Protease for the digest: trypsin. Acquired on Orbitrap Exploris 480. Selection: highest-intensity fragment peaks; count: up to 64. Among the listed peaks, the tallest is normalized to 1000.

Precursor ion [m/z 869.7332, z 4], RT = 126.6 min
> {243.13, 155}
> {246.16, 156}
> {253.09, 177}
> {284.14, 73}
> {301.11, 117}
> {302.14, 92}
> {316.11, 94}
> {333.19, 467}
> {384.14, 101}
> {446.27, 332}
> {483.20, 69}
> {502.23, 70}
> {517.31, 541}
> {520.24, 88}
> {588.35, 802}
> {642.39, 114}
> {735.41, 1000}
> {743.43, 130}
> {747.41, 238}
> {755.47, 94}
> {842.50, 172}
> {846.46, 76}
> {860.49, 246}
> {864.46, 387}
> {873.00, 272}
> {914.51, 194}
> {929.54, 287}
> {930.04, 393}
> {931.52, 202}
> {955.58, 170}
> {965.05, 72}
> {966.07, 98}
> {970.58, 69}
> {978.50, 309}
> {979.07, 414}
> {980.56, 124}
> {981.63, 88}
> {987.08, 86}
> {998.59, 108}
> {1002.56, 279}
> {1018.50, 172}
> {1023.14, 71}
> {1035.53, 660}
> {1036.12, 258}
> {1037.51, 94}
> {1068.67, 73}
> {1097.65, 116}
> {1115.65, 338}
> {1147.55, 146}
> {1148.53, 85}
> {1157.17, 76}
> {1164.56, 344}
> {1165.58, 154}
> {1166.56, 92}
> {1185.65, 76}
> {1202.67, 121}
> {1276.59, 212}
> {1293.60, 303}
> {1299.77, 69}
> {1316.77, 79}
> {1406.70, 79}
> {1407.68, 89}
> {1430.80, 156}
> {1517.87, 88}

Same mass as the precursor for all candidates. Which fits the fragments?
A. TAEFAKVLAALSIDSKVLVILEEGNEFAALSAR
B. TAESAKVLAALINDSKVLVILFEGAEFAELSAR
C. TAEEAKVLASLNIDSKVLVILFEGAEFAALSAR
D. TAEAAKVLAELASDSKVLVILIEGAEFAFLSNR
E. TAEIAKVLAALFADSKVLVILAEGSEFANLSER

It is A, TAEFAKVLAALSIDSKVLVILEEGNEFAALSAR.

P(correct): 99%
Identified fragments: 246.16 is y2, 333.19 is y3, 446.27 is y4, 517.31 is y5, 588.35 is y6, 735.41 is y7, 864.46 is y8, 978.50 is y9, 1035.53 is y10, 1164.56 is y11, 1293.60 is y12, 1406.70 is y13, 302.14 is b3, 520.24 is b5, 747.41 is b7, 860.49 is b8, 931.52 is b9, 1002.56 is b10, 1115.65 is b11, 1202.67 is b12, 1430.80 is b14, 873.00 is b17 2+, 929.54 is b18 2+, 979.07 is b19 2+, 914.51 is b26 3+, 846.46 is y8-H2O, 1018.50 is y10-NH3, 1147.55 is y11-NH3, 1276.59 is y12-NH3, 502.23 is b5-H2O, 1097.65 is b11-H2O, 1185.65 is b12-NH3, 970.58 is b19-NH3 2+, 243.13 is int. LE, 301.11 is int. EGN, 316.11 is int. EEG, 930.04 is b18 2+ M+1